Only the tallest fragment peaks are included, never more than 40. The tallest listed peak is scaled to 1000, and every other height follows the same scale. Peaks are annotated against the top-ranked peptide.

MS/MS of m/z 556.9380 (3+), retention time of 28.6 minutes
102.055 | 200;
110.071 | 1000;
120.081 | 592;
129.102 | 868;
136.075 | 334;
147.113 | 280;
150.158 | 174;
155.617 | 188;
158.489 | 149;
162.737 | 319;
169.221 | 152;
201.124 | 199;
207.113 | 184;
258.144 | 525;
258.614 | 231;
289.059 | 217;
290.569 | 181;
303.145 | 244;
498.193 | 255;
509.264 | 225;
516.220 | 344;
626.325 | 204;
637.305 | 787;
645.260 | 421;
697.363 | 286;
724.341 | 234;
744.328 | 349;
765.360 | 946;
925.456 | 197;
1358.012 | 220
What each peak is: 147.113 is y1 +K, 626.325 is y5, 697.363 is y6 +A, 925.456 is y8 +VE, 289.059 is b2 +HC[+47.9847], 516.220 is b4 +VK, 258.614 is b4^2+, 645.260 is b5 +E, 744.328 is b6 +V, 129.102 is y1-H2O, 258.144 is y2-NH3, 102.055 is imm E, 110.071 is imm H
Hits:
1. HC[+47.9847]VKEVVEAHVDQK	fairly confident, 85%
Error: -0.9 ppm; Backbone bonds with an ion: 7 of 13; Organism: Homo sapiens; Measured neutral mass: 1667.792 Da; Order not shown by the fragments: H1-C2, V3-K4, V7-E8, H10-Q13

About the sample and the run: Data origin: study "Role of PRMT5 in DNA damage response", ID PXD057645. The sample material stems from Homo sapiens. Sample conditions: treatment: untreated. The peptides come from proteins digested with trypsin. The instrument in this experiment was Orbitrap Exploris 240; ions were fragmented by HCD.